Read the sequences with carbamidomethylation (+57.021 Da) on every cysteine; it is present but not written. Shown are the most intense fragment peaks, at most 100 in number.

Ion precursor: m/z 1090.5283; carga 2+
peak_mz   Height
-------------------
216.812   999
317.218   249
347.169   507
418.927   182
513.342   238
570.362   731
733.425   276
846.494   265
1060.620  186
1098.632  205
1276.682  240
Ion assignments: 317.22 = y3; 347.17 = b3; 513.34 = y5; 570.36 = y6; 733.43 = y7; 846.49 = y8; 1060.62 = y10; 1276.68 = y12
Putative peptide: AFQANDEQTDVDIYGPVGIK (confidence 90%)
Modified residues: none
Elemental formula: C96H146N24O34
Theoretical neutral mass: 2179.0433 Da
Mass error: -0.6 ppm
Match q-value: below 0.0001
Taxon: Streptococcus mutans
Residues the ladder does not order: A1-Q3, A4-Q8, T9-D10, V11-D12, P16-V17, G18-K20

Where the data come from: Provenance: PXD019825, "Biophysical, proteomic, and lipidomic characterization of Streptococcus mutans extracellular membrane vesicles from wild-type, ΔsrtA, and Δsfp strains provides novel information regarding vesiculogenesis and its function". Biological source: Streptococcus mutans serotype C. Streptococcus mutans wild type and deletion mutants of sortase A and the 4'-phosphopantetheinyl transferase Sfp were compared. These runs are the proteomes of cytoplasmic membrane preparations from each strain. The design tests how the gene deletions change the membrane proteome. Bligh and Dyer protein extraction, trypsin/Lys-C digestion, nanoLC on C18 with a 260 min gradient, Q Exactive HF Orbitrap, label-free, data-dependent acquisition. Conditions of this sample: material: cytoplasmic membrane; medium: Terleckyj defined medium; genotype: sfp deletion. The proteins had been digested by trypsin. The data come from Q Exactive HF.